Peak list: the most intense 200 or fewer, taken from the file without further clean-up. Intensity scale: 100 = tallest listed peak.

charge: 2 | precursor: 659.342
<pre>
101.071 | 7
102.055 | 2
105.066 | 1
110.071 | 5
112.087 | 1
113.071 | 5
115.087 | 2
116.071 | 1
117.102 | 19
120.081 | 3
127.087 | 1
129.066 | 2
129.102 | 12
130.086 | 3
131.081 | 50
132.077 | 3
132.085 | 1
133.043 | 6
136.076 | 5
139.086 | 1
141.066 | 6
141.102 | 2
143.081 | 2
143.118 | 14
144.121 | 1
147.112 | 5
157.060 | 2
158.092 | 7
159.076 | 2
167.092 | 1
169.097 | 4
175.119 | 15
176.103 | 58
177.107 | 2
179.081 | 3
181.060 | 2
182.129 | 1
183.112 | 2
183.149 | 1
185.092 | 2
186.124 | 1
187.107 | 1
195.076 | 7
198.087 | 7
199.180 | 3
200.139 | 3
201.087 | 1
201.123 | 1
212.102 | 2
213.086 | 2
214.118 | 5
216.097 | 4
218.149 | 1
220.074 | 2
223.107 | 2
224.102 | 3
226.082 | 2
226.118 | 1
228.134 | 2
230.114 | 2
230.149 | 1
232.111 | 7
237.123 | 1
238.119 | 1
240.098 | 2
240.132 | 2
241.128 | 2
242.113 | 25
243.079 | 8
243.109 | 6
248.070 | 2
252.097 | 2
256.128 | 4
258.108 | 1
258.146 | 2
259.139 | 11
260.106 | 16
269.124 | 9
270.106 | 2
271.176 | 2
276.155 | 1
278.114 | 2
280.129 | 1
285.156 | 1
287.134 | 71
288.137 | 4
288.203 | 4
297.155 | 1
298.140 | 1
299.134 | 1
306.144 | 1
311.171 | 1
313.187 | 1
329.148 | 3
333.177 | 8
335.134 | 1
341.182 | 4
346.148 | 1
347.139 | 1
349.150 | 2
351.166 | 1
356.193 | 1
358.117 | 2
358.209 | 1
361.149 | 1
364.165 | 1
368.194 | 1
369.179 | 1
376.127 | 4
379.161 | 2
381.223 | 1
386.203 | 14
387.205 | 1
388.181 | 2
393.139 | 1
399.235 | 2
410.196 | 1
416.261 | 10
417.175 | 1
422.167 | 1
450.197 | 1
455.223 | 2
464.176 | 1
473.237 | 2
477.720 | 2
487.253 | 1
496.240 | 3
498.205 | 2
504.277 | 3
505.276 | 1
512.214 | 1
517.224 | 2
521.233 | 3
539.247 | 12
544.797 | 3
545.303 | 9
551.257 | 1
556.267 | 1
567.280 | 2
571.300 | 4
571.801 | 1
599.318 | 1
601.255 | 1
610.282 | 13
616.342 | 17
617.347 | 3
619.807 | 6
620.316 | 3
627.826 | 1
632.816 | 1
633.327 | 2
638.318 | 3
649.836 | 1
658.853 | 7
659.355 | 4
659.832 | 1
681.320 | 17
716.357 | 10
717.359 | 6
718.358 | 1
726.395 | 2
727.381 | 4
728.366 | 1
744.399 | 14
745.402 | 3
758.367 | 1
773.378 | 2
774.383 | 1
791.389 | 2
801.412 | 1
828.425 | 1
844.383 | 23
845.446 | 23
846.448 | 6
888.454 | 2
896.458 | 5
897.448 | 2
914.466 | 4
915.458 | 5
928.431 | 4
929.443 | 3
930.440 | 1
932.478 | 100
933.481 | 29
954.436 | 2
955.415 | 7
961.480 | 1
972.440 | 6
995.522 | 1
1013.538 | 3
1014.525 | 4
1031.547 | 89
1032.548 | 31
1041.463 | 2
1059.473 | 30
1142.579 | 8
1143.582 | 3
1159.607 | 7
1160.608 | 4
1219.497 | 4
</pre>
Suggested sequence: (cam)-TQVSTQAEQLR
ID confidence: 80%
Observed mass: 1316.669 Da
Marked peaks: 101.071 imm Q, 102.055 imm E, 112.087 imm R-NH3, 131.081 a1, 132.085 a1 isotope, 158.092 y1-NH3, 159.076 b1, 169.097 internal VS-H2O, 175.119 y1, 187.107 internal VS, 200.139 internal QV-CO, 201.087 internal AE, 212.102 internal TQ-H2O, 228.134 internal QV, 230.114 internal TQ, 240.098 internal EQ-H2O, 258.108 internal EQ, 259.139 a2, 269.124 b2-H2O, 270.106 b2-NH3, 271.176 y2-NH3, 287.134 b2, 288.137 b2 isotope, 288.203 y2, 329.148 internal QAE, 358.209 a3, 368.194 b3-H2O, 369.179 b3-NH3, 386.203 b3, 387.205 b3 isotope, 388.181 internal STQA, 399.235 y3-NH3, 416.261 y3, 455.223 b4-H2O, 473.237 b4, 545.303 y4, 556.267 b5-H2O, 571.300 y10-H2O++, 571.801 y10-H2O++ isotope, 599.318 y5-NH3, 616.342 y5, 617.347 y5 isotope, 726.395 y6-H2O, 744.399 y6, 745.402 y6 isotope, 773.378 b7, 774.383 b7 isotope, 828.425 y7-NH3, 845.446 y7, 846.448 y7 isotope, 914.466 y8-H2O, 915.458 y8-NH3, 932.478 y8, 933.481 y8 isotope, 1013.538 y9-H2O, 1014.525 y9-NH3, 1031.547 y9, 1032.548 y9 isotope, 1142.579 y10-NH3, 1143.582 y10-NH3 isotope, 1159.607 y10, 1160.608 y10 isotope

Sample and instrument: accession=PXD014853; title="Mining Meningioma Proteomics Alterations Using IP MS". The sample was sourced from Homo sapiens. Conditions of this sample: material: brain tumor tissue lysate; treatment: immunoprecipitation with anti-ANXA2 antibody; extract: ANXA2 immunoprecipitate, SDS-PAGE separated. Digest: trypsin. Spectra were acquired by HCD fragmentation; the instrument was Q Exactive.